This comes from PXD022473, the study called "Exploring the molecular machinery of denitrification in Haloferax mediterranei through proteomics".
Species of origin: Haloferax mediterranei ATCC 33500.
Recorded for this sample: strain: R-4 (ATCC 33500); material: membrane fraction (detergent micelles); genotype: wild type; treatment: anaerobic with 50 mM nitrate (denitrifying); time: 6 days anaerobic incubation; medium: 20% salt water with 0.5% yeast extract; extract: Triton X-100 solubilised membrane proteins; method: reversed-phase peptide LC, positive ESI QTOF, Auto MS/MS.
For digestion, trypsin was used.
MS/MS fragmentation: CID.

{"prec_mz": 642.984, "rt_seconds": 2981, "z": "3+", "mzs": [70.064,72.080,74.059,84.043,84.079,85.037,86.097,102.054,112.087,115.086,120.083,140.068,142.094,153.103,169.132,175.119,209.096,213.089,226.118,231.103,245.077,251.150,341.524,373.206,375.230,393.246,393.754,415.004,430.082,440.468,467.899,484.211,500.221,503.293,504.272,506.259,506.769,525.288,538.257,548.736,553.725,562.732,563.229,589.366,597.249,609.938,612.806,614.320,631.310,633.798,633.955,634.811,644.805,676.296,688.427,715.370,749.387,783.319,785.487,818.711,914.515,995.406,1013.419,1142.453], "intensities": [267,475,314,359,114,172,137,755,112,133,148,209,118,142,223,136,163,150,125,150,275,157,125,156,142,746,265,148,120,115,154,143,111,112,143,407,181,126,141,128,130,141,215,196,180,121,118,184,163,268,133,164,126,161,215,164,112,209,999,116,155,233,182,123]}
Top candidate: HLGTDGSDETEPVTITVR
Reliability: 0.90
Modifications: none | Molecular formula: C80H131N23O32 | Cleavages seen: 8 of 17 | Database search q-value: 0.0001 | From protein: Transcriptional regulator (HFX_1760, I3R5F5) | Location: 134-151 | Measured neutral mass: 1925.930 Da
Peaks accounted for: imm. P = 70.064; imm. V = 72.080; imm. T = 74.059; imm. E-H2O = 84.043; imm. L/I = 86.097; imm. E = 102.054; imm. R-NH3 = 112.087; y(1) = 175.119; b(2) = 251.150; y(3) = 375.230; y(7) 2+ = 393.246; b(11)-H2O 2+ = 562.732; y(5) = 589.366; y(6) = 688.427; b(8) = 783.319; y(7) = 785.487; y(8) = 914.515; b(10)-H2O = 995.406; b(10) = 1013.419; b(11) = 1142.453